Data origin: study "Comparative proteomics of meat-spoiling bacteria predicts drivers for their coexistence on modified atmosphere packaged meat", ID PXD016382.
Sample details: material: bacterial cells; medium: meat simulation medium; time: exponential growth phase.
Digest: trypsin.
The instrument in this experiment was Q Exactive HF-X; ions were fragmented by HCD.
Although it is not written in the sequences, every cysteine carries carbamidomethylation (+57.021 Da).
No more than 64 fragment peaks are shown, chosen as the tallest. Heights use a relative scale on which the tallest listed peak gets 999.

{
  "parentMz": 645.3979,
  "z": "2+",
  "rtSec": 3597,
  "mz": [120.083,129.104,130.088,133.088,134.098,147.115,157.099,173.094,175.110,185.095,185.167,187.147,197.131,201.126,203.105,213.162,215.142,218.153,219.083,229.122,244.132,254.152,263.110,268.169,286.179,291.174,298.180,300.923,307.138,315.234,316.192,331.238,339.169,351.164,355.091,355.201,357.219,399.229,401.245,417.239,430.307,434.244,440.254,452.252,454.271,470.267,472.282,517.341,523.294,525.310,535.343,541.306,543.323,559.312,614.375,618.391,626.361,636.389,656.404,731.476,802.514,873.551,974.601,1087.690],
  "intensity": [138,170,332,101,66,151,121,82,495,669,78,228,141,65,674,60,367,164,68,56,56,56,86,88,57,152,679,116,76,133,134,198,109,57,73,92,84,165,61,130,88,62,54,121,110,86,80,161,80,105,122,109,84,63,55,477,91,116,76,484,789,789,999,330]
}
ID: TTLTAAITSVLAK
Estimated probability: 99%
Close rivals: -
Bonds covered: 11 of 12
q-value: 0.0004
Observed mass: 1288.781 Da
Order not fixed by the main ion series: none
Annotated peaks: 147.115 -> y1 | 218.153 -> y2 | 331.238 -> y3 | 430.307 -> y4 | 517.341 -> y5 | 618.391 -> y6 | 731.476 -> y7 | 802.514 -> y8 | 873.551 -> y9 | 974.601 -> y10 | 1087.690 -> y11 | 203.105 -> b2 | 316.192 -> b3 | 417.239 -> b4 | 559.312 -> b6 | 129.104 -> y1-18 | 130.088 -> y1-17 | 201.126 -> y2-17 | 535.343 -> y11-18^2 | 185.095 -> b2-18 | 298.180 -> b3-18 | 399.229 -> b4-18 | 470.267 -> b5-18 | 541.306 -> b6-18 | 175.110 -> a2 | 636.389 -> parent-18^2 | 173.094 -> internal TA | 185.167 -> internal VL-28 | 187.147 -> internal TL-28 | 197.131 -> internal TL-18 | 213.162 -> internal VL | 215.142 -> internal TL | 244.132 -> internal TAA | 268.169 -> internal LTA-18 | 286.179 -> internal LTA | 357.219 -> internal LTAA | 401.245 -> internal ITSV